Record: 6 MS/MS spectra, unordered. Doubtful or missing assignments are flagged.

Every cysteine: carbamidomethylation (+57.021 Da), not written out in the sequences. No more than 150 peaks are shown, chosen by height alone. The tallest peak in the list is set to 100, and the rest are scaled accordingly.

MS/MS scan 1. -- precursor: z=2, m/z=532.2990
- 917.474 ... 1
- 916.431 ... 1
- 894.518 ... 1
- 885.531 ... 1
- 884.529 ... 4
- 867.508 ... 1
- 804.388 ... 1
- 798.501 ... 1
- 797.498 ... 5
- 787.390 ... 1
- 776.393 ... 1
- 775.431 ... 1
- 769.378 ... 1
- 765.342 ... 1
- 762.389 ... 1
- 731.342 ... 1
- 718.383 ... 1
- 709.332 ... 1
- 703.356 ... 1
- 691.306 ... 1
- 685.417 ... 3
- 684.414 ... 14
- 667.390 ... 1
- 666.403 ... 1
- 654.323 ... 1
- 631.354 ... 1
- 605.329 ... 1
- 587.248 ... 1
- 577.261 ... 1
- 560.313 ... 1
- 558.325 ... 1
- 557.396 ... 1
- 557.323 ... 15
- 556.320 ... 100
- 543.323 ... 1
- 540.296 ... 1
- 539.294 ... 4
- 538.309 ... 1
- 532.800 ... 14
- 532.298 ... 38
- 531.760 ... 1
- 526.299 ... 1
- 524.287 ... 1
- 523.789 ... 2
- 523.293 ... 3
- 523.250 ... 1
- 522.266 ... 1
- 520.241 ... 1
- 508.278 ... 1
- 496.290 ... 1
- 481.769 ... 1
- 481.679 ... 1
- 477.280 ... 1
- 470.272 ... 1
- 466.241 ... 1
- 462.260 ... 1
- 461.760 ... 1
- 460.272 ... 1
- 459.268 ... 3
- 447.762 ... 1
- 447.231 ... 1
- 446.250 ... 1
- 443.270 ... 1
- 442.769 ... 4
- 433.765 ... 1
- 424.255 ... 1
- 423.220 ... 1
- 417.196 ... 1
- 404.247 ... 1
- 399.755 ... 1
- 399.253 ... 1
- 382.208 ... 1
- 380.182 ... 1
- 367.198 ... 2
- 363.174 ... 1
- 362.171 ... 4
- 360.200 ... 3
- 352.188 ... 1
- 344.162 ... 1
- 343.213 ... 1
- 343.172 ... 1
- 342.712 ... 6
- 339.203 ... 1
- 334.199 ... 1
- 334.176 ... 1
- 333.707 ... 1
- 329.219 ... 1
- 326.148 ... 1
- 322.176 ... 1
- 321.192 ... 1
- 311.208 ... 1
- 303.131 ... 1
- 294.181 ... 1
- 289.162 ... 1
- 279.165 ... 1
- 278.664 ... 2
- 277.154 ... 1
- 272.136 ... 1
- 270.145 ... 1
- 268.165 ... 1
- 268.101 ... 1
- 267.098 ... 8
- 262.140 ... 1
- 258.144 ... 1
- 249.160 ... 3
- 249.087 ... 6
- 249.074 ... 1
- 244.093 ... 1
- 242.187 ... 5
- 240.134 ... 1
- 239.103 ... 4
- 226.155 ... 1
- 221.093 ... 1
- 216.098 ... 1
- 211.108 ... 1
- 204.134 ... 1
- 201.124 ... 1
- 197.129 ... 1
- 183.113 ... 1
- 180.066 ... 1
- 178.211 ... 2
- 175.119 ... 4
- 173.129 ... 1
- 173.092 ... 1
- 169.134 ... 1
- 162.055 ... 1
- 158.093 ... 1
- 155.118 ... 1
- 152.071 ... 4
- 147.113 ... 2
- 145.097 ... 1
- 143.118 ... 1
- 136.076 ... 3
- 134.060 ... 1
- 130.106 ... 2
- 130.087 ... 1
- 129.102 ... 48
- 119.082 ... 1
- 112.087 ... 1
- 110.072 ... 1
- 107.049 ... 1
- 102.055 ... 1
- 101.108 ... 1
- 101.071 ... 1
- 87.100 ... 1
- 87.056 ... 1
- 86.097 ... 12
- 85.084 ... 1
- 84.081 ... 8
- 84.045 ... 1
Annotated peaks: none made
Best candidate: not identified

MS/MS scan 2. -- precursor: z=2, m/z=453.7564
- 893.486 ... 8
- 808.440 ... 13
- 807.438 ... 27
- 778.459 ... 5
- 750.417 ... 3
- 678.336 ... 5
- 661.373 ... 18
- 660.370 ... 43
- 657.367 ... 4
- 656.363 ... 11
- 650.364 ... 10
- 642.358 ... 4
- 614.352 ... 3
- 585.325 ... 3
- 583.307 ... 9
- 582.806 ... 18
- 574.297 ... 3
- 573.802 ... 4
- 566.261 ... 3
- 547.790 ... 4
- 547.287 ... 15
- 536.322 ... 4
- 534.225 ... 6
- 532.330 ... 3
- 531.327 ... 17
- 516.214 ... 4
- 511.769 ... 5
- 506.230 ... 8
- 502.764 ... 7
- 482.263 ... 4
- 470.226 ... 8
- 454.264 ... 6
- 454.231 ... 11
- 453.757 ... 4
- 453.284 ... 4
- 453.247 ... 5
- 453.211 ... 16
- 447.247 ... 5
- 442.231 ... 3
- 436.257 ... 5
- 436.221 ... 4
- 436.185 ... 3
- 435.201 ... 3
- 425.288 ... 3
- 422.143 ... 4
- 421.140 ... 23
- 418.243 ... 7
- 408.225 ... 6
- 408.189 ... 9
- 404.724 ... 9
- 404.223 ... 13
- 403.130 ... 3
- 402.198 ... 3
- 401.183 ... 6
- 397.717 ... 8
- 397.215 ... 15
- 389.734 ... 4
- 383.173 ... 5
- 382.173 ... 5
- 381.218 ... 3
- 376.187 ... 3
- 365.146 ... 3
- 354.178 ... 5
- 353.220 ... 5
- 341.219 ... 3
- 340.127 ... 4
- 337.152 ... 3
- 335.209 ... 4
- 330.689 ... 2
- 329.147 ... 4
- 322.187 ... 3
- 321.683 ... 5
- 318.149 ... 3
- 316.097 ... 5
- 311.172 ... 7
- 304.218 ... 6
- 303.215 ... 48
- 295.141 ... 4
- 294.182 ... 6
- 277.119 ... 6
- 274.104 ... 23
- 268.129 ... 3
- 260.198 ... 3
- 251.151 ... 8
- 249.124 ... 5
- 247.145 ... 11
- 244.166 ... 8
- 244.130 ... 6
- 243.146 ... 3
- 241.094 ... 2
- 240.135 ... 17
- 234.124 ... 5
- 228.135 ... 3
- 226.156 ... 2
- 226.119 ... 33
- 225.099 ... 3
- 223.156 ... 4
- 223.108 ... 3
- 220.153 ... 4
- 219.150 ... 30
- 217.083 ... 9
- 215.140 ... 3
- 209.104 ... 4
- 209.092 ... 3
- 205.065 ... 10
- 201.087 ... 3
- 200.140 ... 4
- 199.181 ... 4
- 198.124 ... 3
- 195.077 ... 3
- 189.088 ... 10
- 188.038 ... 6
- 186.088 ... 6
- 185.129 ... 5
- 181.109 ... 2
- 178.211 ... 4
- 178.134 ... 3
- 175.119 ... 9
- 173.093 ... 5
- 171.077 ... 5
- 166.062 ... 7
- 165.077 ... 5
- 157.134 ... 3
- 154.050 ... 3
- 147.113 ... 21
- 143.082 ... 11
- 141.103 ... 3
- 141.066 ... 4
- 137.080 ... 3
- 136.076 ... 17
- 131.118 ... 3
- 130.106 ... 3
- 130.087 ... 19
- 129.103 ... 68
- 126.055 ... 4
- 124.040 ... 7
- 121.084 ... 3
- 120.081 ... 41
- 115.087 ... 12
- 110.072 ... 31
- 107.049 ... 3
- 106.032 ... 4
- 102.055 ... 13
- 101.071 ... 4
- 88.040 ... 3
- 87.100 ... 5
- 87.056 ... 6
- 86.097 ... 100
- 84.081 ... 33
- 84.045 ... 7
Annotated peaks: none made
Best candidate: unidentified

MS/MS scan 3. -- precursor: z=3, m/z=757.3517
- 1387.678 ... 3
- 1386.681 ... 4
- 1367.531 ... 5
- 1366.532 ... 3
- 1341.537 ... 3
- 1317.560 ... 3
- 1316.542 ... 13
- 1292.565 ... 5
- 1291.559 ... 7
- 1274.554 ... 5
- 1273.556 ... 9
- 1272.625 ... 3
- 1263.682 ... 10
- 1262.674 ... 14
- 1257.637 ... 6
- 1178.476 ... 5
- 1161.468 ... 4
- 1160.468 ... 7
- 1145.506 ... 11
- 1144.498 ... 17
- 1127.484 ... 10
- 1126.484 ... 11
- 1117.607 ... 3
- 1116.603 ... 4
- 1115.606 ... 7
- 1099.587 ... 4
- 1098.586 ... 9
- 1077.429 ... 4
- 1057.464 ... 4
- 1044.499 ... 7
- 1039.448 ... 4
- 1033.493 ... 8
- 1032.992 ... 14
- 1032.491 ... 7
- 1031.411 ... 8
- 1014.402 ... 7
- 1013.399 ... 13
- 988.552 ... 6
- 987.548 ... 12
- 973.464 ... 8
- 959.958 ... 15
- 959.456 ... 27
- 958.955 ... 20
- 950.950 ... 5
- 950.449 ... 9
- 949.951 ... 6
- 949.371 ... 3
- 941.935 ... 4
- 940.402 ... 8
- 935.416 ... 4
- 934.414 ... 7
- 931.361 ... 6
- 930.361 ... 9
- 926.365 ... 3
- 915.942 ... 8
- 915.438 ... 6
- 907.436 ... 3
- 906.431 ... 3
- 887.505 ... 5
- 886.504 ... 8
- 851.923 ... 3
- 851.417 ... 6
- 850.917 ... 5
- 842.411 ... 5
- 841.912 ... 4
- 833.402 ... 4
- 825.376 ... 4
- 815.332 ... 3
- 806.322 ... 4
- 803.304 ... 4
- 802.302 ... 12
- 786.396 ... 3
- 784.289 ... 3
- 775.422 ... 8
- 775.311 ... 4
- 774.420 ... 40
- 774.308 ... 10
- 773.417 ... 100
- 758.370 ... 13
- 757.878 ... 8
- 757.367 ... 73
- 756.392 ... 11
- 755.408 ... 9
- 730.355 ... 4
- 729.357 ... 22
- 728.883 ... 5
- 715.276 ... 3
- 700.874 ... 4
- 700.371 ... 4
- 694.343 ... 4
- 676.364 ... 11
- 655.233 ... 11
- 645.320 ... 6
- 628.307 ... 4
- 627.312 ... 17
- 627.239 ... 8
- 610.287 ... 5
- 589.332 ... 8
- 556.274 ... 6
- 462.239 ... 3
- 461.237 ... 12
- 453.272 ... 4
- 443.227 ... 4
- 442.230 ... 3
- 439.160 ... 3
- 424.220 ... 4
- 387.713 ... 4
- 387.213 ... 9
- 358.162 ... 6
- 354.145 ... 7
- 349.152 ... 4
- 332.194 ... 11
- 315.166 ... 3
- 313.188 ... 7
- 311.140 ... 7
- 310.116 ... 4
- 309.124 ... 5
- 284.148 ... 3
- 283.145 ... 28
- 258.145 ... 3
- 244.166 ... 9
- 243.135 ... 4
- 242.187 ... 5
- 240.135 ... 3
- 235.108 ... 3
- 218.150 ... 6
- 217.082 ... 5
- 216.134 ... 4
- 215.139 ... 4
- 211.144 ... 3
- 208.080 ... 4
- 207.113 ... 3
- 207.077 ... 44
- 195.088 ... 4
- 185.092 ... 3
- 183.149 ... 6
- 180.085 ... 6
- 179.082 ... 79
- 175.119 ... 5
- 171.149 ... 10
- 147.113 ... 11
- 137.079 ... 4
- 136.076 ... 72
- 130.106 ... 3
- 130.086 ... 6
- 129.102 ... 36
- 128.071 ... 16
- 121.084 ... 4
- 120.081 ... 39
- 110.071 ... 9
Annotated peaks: 110.07 [imm. H], 120.08 [imm. F], 121.08 [imm. F isotope], 129.10 [y1-H2O], 130.09 [y1-NH3], 130.11 [y1-H2O isotope], 136.08 [imm. Y], 137.08 [imm. Y isotope], 147.11 [y1], 183.15 [internal IP-CO], 185.09 [internal PS], 195.09 [internal GH], 207.11 [internal FS-CO], 211.14 [internal IP], 215.14 [internal TI], 216.13 [internal SK], 217.08 [internal SE], 218.15 [y2], 235.11 [internal FS], 240.14 [internal KE-H2O], 258.15 [internal KE], 310.12 [internal DGH], 313.19 [internal PSK], 315.17 [y3-NH3], 332.19 [y3], 387.21 [y7++], 387.71 [y7++ isotope], 439.16 [internal EDGH], 442.23 [internal PSKE], 443.23 [y4-H2O], 461.24 [y4], 462.24 [y4 isotope], 556.27 [internal PSKEN], 589.33 [y5], 627.31 [internal PSKENA], 628.31 [internal PSKENA isotope], 676.36 [y6], 700.37 [y12++], 700.87 [y12++ isotope], 728.88 [y13++], 755.41 [y7-H2O], 773.42 [y7], 774.42 [y7 isotope], 775.42 [y7 2nd isotope], 786.40 [y14++], 841.91 [y15-H2O++], 842.41 [y15-NH3++], 850.92 [y15++], 851.42 [y15++ isotope], 851.92 [y15++ 2nd isotope], 886.50 [y8], 887.51 [y8 isotope], 906.43 [y16-H2O++], 915.44 [y16++], 915.94 [y16++ isotope], 949.95 [y17-H2O++], 950.45 [y17-NH3++], 950.95 [y17-NH3++ isotope], 958.96 [y17++], 959.46 [y17++ isotope], 959.96 [y17++ 2nd isotope], 987.55 [y9], 988.55 [y9 isotope], 1032.49 [y18++], 1032.99 [y18++ isotope], 1033.49 [y18++ 2nd isotope], 1098.59 [y10-NH3], 1099.59 [y10-NH3 isotope], 1115.61 [y10], 1116.60 [y10 isotope], 1117.61 [y10 2nd isotope], 1262.67 [y11], 1263.68 [y11 isotope], 1366.53 [b11-NH3], 1367.53 [b11-NH3 isotope]
Best candidate: (ac)-YFSEEDGHFQTIPSKENAK picked at isotope +1
Estimated confidence: 0.99
Modified residues: acetylation on the N-terminus | Backbone bonds with an ion: 18 of 18 | Order not shown by the fragments: none

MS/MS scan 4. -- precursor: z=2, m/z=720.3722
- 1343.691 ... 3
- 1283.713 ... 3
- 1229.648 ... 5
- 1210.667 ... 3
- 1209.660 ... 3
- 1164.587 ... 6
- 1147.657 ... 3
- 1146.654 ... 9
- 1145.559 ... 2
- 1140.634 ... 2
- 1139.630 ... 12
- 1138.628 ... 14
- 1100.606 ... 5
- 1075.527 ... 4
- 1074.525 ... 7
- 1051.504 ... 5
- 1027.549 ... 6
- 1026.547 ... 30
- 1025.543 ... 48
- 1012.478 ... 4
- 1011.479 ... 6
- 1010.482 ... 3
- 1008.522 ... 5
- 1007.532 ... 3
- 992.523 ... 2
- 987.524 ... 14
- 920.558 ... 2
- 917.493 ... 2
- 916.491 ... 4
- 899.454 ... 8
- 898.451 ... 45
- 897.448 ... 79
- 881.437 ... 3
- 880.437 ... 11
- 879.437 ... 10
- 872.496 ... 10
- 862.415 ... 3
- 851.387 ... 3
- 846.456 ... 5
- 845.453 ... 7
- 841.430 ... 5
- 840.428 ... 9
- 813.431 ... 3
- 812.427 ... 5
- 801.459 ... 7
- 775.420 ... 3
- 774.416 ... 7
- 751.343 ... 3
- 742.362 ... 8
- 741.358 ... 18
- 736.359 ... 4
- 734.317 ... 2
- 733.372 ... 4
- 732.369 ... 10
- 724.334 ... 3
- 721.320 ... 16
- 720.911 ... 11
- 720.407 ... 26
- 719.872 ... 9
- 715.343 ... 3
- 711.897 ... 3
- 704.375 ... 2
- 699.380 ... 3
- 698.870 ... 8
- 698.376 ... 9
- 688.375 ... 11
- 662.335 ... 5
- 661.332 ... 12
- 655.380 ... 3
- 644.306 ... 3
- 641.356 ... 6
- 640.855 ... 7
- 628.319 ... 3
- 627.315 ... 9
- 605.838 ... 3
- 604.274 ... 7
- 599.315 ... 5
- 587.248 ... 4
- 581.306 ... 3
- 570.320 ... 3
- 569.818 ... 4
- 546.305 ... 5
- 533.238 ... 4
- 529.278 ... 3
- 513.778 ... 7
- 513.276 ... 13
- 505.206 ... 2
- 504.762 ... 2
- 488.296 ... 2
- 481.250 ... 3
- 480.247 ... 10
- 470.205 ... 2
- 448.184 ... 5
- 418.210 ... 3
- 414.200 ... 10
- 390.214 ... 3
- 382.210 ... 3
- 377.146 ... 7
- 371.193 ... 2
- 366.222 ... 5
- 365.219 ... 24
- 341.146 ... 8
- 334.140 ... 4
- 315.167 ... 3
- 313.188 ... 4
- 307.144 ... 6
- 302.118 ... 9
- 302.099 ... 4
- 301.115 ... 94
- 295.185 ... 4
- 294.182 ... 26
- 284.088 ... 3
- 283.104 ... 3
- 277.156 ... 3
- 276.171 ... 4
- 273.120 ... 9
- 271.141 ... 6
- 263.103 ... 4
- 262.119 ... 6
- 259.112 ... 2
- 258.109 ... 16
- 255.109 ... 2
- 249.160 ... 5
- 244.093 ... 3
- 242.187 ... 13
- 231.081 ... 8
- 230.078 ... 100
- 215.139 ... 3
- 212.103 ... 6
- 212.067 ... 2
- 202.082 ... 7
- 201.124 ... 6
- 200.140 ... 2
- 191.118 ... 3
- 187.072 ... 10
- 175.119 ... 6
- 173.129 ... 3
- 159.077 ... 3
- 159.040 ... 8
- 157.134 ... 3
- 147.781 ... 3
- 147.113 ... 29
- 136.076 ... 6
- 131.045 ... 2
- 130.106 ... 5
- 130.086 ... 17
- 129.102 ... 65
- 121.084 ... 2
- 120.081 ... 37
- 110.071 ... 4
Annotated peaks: 120.08 [imm. F], 121.08 [imm. F isotope], 129.10 [y1-H2O], 130.09 [y1-NH3], 130.11 [y1-H2O isotope], 147.11 [y1], 271.14 [internal GVN], 276.17 [y2-H2O], 277.16 [y2-NH3], 294.18 [y2], 295.19 [y2 isotope], 334.14 [internal FDA], 365.22 [y3], 366.22 [y3 isotope], 377.15 [internal NFD], 418.21 [internal GVNF], 448.18 [internal NFDA], 480.25 [y4], 481.25 [y4 isotope], 504.76 [y9-NH3++], 513.28 [y9++], 513.78 [y9++ isotope], 569.82 [y10++], 570.32 [y10++ isotope], 627.32 [y5], 628.32 [y5 isotope], 640.86 [y12++], 641.36 [y12++ isotope], 724.33 [y6-NH3], 741.36 [y6], 742.36 [y6 isotope], 840.43 [y7], 841.43 [y7 isotope], 879.44 [y8-H2O], 880.44 [y8-H2O isotope], 881.44 [y8-H2O 2nd isotope], 897.45 [y8], 898.45 [y8 isotope], 899.45 [y8 2nd isotope], 1007.53 [y9-H2O], 1008.52 [y9-NH3], 1025.54 [y9], 1026.55 [y9 isotope], 1027.55 [y9 2nd isotope], 1138.63 [y10], 1139.63 [y10 isotope], 1140.63 [y10 2nd isotope], 1209.66 [y11], 1210.67 [y11 isotope]
Best candidate: (ac)-DAALKGVNFDAFK picked at isotope +2
Estimated confidence: 0.90
Modified residues: acetylation on the N-terminus | Backbone bonds with an ion: 12 of 12 | Order not shown by the fragments: none

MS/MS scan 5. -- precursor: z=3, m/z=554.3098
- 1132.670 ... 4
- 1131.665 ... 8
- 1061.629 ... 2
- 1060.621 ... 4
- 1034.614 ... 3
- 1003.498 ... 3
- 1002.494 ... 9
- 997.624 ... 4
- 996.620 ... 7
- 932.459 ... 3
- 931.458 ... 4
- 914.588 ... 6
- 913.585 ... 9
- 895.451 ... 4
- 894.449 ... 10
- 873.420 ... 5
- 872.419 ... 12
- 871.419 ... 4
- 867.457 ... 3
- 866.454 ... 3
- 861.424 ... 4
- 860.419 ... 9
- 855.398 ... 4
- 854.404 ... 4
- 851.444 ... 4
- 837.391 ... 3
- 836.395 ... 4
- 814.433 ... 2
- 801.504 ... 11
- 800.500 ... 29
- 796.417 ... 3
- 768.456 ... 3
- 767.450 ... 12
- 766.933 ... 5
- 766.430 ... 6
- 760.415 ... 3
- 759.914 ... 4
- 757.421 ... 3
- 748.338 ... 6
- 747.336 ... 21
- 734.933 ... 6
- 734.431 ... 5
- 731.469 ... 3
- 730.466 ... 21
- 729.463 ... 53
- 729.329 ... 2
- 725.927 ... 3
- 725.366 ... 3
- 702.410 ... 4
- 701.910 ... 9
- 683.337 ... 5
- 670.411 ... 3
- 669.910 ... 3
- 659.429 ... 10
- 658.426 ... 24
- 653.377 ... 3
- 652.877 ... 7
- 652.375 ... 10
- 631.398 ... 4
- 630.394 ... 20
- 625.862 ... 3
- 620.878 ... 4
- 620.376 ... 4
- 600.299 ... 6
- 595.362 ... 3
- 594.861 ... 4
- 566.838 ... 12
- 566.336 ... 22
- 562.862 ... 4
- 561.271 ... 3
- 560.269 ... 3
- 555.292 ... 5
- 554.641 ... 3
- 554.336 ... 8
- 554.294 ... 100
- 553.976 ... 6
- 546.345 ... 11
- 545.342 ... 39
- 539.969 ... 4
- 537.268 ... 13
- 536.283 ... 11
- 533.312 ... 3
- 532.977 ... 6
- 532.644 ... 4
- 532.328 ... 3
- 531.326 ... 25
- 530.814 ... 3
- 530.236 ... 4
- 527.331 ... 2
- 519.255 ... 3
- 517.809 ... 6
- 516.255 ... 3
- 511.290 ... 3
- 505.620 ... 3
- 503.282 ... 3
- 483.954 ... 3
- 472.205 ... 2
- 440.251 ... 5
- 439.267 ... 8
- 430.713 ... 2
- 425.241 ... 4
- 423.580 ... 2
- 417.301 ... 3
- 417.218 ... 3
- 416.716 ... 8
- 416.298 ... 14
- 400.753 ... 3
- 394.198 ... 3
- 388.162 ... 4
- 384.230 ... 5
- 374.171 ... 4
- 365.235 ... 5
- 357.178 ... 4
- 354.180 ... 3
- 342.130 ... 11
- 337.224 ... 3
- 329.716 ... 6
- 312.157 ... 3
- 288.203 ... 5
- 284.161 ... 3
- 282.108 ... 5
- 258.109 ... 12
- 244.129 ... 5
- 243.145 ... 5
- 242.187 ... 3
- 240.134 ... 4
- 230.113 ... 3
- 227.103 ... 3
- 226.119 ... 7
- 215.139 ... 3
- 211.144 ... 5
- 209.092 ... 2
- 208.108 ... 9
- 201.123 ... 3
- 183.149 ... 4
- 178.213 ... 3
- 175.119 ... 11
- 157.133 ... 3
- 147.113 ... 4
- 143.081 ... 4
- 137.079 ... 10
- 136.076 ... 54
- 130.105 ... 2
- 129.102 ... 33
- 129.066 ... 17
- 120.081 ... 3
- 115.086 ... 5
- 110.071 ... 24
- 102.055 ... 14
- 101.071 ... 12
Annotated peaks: 101.07 [a2], 102.06 [imm. E], 129.07 [b2], 175.12 [y1], 230.11 [a3], 258.11 [b3], 288.20 [y2], 329.72 [y5++], 357.18 [b4], 365.24 [y6++], 374.17 [b7++], 400.75 [y7++], 416.30 [y3], 417.30 [y3 isotope], 430.71 [b8++], 472.21 [b5], 511.29 [y13+++], 527.33 [y4-H2O], 530.81 [y9++], 532.64 [parent-CH4SO+++], 532.98 [parent-CH4SO+++ isotope], 533.31 [parent-CH4SO+++ 2nd isotope], 545.34 [y4], 546.35 [y4 isotope], 553.98 [parent+++], 562.86 [y10-CH4SO++], 594.86 [y10++], 595.36 [y10++ isotope], 600.30 [b6], 620.38 [y11-CH4SO++], 620.88 [y11-CH4SO++ isotope], 652.38 [y11++], 652.88 [y11++ isotope], 653.38 [y11++ 2nd isotope], 658.43 [y5], 659.43 [y5 isotope], 669.91 [y12-CH4SO++], 670.41 [y12-CH4SO++ isotope], 683.34 [b7-CH4SO], 701.91 [y12++], 702.41 [y12++ isotope], 729.33 [b7-H2O], 729.46 [y6], 730.47 [y6 isotope], 731.47 [y6 2nd isotope], 734.43 [y13-CH4SO++], 734.93 [y13-CH4SO++ isotope], 747.34 [b7], 748.34 [b7 isotope], 757.42 [y13-H2O++], 766.43 [y13++], 766.93 [y13++ isotope], 796.42 [b8-CH4SO], 800.50 [y7], 801.50 [y7 isotope], 860.42 [b8], 861.42 [b8 isotope], 867.46 [b9-CH4SO], 913.59 [y8], 914.59 [y8 isotope], 931.46 [b9], 932.46 [b9 isotope], 996.62 [y9-CH4SO], 997.62 [y9-CH4SO isotope], 1002.49 [b10], 1003.50 [b10 isotope], 1060.62 [y9], 1061.63 [y9 isotope]
Best candidate: GAEVDKM(ox)IAAIEKLR picked at isotope +1
Estimated confidence: 0.99
Modified residues: oxidation on M7 | Backbone bonds with an ion: 13 of 14 | Order not shown by the fragments: G1-A2

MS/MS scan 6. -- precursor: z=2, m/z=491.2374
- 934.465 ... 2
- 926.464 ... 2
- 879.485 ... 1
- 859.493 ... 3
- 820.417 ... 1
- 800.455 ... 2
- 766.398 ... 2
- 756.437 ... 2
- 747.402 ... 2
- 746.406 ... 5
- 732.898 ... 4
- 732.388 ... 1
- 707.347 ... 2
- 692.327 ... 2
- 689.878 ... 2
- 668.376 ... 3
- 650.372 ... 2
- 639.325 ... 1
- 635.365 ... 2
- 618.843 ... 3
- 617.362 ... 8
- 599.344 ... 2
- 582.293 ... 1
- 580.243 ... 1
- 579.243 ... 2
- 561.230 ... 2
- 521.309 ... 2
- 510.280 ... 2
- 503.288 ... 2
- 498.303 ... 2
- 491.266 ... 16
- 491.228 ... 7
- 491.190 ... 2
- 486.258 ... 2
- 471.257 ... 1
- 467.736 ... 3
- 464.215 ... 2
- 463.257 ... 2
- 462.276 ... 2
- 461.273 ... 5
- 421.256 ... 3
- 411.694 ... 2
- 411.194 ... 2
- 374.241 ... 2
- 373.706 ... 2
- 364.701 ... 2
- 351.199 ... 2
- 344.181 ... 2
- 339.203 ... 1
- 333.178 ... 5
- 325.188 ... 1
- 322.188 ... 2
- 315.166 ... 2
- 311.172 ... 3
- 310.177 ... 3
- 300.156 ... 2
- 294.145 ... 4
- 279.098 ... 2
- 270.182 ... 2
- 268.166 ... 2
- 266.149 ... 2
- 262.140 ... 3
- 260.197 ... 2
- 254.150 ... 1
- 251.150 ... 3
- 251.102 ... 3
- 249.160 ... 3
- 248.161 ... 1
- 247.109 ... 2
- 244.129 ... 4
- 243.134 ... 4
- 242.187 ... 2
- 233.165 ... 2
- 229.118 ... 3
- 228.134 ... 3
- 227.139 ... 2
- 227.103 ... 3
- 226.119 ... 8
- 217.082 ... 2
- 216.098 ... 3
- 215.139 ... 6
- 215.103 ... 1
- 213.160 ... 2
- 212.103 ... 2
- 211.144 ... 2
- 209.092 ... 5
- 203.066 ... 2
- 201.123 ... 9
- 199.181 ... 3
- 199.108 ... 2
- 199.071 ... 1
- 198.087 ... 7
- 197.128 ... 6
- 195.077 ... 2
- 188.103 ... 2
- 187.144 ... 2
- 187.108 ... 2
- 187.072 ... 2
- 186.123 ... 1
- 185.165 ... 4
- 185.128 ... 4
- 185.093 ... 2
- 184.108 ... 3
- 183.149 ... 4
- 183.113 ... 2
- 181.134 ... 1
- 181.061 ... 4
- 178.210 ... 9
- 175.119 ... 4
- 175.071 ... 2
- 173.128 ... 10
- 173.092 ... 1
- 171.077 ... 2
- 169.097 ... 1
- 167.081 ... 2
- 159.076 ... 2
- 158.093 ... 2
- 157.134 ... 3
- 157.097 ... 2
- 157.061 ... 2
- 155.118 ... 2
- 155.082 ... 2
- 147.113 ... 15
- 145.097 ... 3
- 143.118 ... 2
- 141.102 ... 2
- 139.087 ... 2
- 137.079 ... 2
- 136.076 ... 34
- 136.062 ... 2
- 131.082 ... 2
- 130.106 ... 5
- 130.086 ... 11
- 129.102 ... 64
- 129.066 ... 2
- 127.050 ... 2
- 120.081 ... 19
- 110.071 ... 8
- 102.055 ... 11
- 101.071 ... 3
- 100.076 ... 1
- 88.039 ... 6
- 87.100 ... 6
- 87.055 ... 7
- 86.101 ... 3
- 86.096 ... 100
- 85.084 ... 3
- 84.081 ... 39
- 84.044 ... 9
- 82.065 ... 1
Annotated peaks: none made
Best candidate: not identified

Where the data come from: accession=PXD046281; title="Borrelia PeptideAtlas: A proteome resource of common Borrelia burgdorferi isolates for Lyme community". Sample source (organism): Borreliella burgdorferi.